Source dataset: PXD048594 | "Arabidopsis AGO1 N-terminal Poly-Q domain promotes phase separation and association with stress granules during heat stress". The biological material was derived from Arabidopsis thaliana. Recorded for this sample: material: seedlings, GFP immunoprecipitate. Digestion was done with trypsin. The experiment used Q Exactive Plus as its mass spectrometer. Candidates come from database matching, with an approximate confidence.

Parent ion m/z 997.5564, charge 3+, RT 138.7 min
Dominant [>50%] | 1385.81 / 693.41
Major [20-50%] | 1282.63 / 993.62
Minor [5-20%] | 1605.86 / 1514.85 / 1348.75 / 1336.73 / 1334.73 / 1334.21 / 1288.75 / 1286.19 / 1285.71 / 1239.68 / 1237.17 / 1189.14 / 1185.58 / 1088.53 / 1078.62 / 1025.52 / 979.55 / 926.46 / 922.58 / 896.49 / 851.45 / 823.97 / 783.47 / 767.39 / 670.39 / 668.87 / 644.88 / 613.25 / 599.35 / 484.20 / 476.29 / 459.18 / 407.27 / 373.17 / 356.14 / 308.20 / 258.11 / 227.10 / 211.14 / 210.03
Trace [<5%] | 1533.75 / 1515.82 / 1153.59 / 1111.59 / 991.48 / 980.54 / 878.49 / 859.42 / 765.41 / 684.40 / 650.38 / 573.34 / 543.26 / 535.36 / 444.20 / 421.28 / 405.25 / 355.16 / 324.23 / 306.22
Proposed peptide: LPLPPPPPIAPEEQEPPIVTLDDLFKK, 0.98
Mods: none | Calculated monoisotopic mass: 2989.6416 Da | Precursor error: +1.9 ppm | Bond coverage: 16 of 26 | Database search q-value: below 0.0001 | Precursor neutral mass: 2989.647 Da | Residues the ladder does not order: L1-P2, P6-I9, P11-E13, P17-I18, L24-K27
Explained peaks: 693.41 [y12++] | 1385.81 [y12] | 993.62 [b10] | 1288.75 [y11] | 211.14 [b2] | 484.20 [int. PEEQ] | 1605.86 [b15] | 613.25 [int. PEEQE] | 227.10 [int. PE] | 356.14 [int. PEE] | 1078.62 [y9] | 308.20 [int. PLP] | 979.55 [y8] | 922.58 [b9] | 1237.17 [y22++] | 1285.71 [y23++] | 407.27 [int. PPIV] | 258.11 [int. EQ] | 644.88 [y11++] | 1348.75 [b13] | 1514.85 [y13] | 599.35 [int. PLPPPP] | 1334.21 [y24++] | 476.29 [int. PPPIA] | 650.38 [y5] | 878.49 [y7] | 405.25 [y3-NH3] | 421.28 [b4] | 324.23 [b3] | 306.22 [b3-H2O] | 684.40 [y12-H2O++] | 573.34 [int. PPPPIA] | 765.41 [y6] | 355.16 [int. QEP] | 535.36 [y4]